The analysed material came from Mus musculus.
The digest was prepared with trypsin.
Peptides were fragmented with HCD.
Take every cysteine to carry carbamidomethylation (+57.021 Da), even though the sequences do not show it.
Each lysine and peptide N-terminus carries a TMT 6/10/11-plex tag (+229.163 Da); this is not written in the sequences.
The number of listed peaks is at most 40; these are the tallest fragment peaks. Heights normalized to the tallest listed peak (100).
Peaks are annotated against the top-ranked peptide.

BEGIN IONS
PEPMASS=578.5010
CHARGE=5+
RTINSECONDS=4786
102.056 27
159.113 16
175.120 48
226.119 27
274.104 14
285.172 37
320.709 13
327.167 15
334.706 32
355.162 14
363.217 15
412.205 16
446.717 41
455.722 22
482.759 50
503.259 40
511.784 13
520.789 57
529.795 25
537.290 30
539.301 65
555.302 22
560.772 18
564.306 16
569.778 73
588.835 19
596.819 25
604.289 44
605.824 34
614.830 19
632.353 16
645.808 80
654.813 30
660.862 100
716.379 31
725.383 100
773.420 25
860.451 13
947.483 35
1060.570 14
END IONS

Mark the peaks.
175.120	y1 +R
537.290	y4 +PHQ
482.759	y8++
539.301	y9++ +I
588.835	y10++ +V
632.353	y11++ +S
660.862	y12++ +G
725.383	y13++ +E
555.302	y15+++ +TI
412.205	b5++
455.722	b6++ +S
569.778	b8++ +LD
773.420	y6-NH3
860.451	y7-NH3
947.483	y8-NH3
1060.570	y9-NH3
716.379	y13-H2O++
285.172	b3-H3PO4++
334.706	b4-H3PO4++
363.217	b5-H3PO4++
446.717	b6-H2O++
503.259	b7-H2O++
520.789	b8-H3PO4++
560.772	b8-H2O++
564.306	b9-H3PO4++
604.289	b9-H2O++
614.830	b10-H3PO4++
654.813	b10-H2O++
274.104	int. EGS
102.056	Imm-E

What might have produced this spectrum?
  RNS[+79.9663]VGSLDSTIEGSVISSPRPHQR	99%

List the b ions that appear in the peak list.
b5, b6 and b8.

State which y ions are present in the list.
y1, y4, y8, y9, y10, y11, y12, y13 and y15.